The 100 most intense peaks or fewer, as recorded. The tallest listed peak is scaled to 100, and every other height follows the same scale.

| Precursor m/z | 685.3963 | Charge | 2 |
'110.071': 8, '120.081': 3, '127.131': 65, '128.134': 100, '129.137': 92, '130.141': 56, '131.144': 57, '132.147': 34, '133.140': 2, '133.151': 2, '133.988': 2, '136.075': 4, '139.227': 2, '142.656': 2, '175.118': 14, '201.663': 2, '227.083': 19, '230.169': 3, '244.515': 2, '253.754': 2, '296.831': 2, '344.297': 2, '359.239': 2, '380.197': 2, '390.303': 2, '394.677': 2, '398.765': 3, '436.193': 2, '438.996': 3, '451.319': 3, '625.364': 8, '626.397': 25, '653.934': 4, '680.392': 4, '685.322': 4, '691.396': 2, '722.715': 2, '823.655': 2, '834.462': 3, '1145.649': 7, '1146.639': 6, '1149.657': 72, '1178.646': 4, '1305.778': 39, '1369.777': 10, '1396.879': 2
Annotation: none made
Best hit: no confident match
Observed mass: 1368.778 Da

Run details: Organism(s): Rattus norvegicus. Sample conditions: material: primary neurons. Protease: trypsin. Instrument = Orbitrap Exploris 480. Fragment peaks have been charge-reduced to 1+ wherever their charge could be determined.